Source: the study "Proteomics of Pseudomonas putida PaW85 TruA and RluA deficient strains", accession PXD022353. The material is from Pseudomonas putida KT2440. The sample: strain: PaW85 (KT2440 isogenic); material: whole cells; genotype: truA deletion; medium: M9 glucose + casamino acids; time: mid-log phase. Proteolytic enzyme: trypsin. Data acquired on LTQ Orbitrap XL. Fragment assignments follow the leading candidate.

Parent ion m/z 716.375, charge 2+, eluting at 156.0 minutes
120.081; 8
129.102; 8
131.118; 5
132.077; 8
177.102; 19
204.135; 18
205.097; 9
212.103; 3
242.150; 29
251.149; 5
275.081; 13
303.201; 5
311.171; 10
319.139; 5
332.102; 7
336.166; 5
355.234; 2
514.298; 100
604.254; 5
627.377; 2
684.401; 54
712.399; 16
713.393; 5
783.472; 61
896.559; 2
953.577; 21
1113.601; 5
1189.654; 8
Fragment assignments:
ion	m/z
immonium F	120.081
y1-H2O	129.102
a2	177.102
y2	204.135
b2	205.097
int(PN)	212.103
int(NC[+57.0215])	275.081
y3	303.201
int(PNV)	311.171
b3	319.139
int(NC[+57.0215]G)	332.102
y5	514.298
y6	627.377
y7	684.401
y8	783.472
y9	896.559
y10	953.577
y11	1113.601
Proposed sequence: GFNC[+57.0215]GIVGLPNVGK [confident, 99%]
Modifications: carbamidomethylation on C4 | Share of listed intensity explained: 80% | From protein: Ribosome-binding ATPase YchF (ychF, Q88PX9) | Taxon: Pseudomonas putida | Precursor neutral mass: 1430.735 Da | Order not shown by the fragments: G1-F2, P10-N11, G13-K14